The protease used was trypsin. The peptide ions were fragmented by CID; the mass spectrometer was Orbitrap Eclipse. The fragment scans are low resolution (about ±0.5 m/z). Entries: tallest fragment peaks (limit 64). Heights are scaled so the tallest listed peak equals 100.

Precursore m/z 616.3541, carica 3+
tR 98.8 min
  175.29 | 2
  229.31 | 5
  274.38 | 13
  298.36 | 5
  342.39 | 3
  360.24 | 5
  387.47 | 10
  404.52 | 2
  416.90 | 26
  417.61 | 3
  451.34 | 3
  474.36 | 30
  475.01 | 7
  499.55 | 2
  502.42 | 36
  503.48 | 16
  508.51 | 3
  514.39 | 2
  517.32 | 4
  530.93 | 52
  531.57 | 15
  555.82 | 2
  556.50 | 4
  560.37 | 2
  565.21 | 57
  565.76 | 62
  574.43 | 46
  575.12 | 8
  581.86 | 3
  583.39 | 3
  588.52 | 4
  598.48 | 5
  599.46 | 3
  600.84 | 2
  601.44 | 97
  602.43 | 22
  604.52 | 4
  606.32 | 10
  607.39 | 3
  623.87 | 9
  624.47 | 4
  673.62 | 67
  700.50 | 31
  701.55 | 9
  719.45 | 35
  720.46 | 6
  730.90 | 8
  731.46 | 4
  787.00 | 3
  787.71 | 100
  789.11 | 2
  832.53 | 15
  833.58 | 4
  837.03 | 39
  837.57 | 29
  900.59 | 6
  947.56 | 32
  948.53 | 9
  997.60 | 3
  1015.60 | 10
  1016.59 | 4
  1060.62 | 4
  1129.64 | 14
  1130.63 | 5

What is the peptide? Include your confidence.
(tmtpro)-DGEIIDLSVVDLVR, 0.99

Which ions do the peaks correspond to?
b12 2+ (787.71); y5 (601.44); b10 2+ (673.62); y10 2+ (565.21); b7 2+ (530.93); b8 2+ (574.43); b13 2+ (837.03); y4 (502.42); b4 (719.45); b6 (947.56); y6 (700.50); b6 2+ (474.36); b5 2+ (416.90); y5 isotope (602.43); y4 isotope (503.48); b5 (832.53); b8-H2O (1129.64); y2 (274.38); y9 (1015.60); y3 (387.47); b3 (606.32); b9 2+ (623.87); b6 isotope (948.53); y6 isotope (701.55); b11 2+ (730.90); b4 isotope (720.46); y8 (900.59); b8-H2O isotope (1130.63); y9 isotope (1016.59); b5 isotope (833.58); b7 (1060.62); y9 2+ (508.51); y9-H2O (997.60); b3 isotope (607.39); y5-H2O (583.39); y1 (175.29)

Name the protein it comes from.
Catalase (KY5_1531c, A0A291Q4C0), residues 801 to 814.

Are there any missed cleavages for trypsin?
None.

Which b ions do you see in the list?
b3, b4, b5, b6, b7, b8, b9, b10, b11, b12 and b13.

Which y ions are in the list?
y1, y2, y3, y4, y5, y6, y8, y9 and y10.